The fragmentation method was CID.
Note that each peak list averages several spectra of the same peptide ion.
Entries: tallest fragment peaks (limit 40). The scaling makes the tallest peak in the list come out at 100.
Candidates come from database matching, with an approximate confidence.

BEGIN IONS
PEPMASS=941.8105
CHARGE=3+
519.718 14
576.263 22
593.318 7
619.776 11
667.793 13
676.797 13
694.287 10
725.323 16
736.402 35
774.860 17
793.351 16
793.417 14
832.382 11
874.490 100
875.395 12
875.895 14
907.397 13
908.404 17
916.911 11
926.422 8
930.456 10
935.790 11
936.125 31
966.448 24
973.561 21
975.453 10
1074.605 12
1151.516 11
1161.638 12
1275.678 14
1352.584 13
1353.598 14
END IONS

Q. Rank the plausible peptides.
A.
1) HC(+57.02)PN(+0.98)ALVNMISNPVNSTVPIAAEVFK 0.98

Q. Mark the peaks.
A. y5 at 593.318, y8 +PIA at 874.490, y9 +V at 973.561, y10 +T at 1074.605, y11 +S at 1161.638, y12 +N at 1275.678, y14++ +PV at 736.402, y15++ +N at 793.417, b6 at 694.287, b7 +V at 793.351, b8 +N at 907.397, b9++ +M at 519.718, b10 +I at 1151.516, b10++ at 576.263, b11++ +S at 619.776, b12 +N at 1352.584, b12++ at 676.797, b13++ +P at 725.323, b14++ +V at 774.860, b16++ +NS at 875.395, b18++ +TV at 975.453, b12-H2O++ at 667.793, b17-H2O++ at 916.911, b18-H2O++ at 966.448, precursor-H2O+++ at 935.790, precursor-NH3+++ at 936.125, b16++ iso1 at 875.895, b12 iso1 at 1353.598

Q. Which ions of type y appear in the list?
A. y5, y8, y9, y10, y11, y12, y14 and y15.

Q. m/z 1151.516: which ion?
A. Ion b10 is the peak at m/z 1151.516: the first 10 residues (HCPNALVNMI), charge 1+.

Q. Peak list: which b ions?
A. b6, b7, b8, b9, b10, b11, b12, b13, b14, b16 and b18.